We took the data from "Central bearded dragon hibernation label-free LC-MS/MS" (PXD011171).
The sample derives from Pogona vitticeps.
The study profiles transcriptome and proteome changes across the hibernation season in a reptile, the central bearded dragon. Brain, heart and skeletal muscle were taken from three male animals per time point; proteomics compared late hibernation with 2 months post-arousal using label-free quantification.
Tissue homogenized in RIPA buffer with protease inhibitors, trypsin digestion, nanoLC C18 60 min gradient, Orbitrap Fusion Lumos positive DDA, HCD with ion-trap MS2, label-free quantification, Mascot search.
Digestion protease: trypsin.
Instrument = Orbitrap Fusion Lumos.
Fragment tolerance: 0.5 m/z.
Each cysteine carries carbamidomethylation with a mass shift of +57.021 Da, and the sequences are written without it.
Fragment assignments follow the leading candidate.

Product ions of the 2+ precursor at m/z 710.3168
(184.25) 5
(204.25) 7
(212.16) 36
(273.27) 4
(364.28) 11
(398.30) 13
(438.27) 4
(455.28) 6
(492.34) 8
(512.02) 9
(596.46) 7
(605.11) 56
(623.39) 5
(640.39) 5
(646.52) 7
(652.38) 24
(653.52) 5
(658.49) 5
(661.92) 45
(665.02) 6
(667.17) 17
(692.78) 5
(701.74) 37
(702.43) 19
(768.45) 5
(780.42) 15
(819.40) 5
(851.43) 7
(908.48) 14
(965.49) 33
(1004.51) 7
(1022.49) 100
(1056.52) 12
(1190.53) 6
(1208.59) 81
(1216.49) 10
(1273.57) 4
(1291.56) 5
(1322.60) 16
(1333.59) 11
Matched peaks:
mz,ion
184.25,a2
204.25,y2
212.16,b2
364.28,y3
398.30,b3
438.27,b4-NH3
455.28,b4
492.34,y5
512.02,y11²⁺
605.11,y12²⁺
623.39,b7-NH3
640.39,b7
652.38,y6
653.52,y6 iso1
661.92,y13²⁺
701.74,parent-H2O²⁺
768.45,b8
780.42,y7
851.43,y8
908.48,y9
965.49,y10
1004.51,y11-H2O
1022.49,y11
1056.52,b11
1190.53,y12-H2O
1208.59,y12
1216.49,b12
1273.57,b13
1322.60,y13
Top candidate: PNWGGGAKCGACGK
Confidence: confident
Modified residues: only the fixed ones
Molecular formula: C58H90N20O18S2
Calculated monoisotopic mass: 1418.6183 Da
Share of listed intensity explained: 87%
Cleavages seen: 12 of 13
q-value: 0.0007
Observed mass: 1418.619 Da
Order not fixed by the main ion series: G10-A11